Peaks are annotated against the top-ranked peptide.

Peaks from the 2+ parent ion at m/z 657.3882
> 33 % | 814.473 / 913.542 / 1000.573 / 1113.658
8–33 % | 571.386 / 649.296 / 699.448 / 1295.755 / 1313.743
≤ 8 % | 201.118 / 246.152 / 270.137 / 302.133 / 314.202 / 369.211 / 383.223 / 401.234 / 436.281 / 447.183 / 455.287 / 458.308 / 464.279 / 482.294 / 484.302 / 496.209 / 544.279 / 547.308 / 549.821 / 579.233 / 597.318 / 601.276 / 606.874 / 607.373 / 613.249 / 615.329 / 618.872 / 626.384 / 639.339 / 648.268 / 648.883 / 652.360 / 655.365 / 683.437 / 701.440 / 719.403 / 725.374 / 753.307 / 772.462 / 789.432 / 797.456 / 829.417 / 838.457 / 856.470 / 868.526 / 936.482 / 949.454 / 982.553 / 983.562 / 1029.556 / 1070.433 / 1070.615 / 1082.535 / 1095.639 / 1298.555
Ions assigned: 246.152 y(2) +AR; 458.308 y(4) +IV; 571.386 y(5) +I; 699.448 y(6) +Q; 814.473 y(7) +D; 913.542 y(8) +V; 1000.573 y(9) +S; 1113.658 y(10) +L; 606.874 y(11)++ +V; 314.202 b(3) +TVL; 401.234 b(4) +S; 615.329 b(6) +VD; 856.470 b(8) +QI; 797.456 y(7)-NH3; 982.553 y(9)-H2O; 983.562 y(9)-NH3; 1095.639 y(10)-H2O; 383.223 b(4)-H2O; 482.294 b(5)-H2O; 597.318 b(6)-H2O; 725.374 b(7)-H2O; 838.457 b(8)-H2O; 648.883 parent-NH3++; 302.133 int(SVD)
Sequence: TVLSVDQIIVAR
Estimated probability: 99%
Not ruled out: n/a
Molecular formula: C58H104N16O18
Calculated monoisotopic mass: 1312.7715 Da
Mass error: -7.3 ppm
Share of listed intensity explained: 73%
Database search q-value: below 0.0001
From protein: T-complex protein 1 subunit theta (PDIGIT_LOCUS7537, A0A9W4XVG0)

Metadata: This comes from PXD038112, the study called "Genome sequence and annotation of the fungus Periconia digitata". The sample analysed here came from Periconia digitata. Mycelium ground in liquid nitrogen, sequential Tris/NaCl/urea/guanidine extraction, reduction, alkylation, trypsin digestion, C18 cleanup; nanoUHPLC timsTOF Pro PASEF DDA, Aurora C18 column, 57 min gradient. Conditions of this sample: strain: Y3 (CNCM I-4278); material: mycelium. Digestion: trypsin. Data acquired on timsTOF Pro.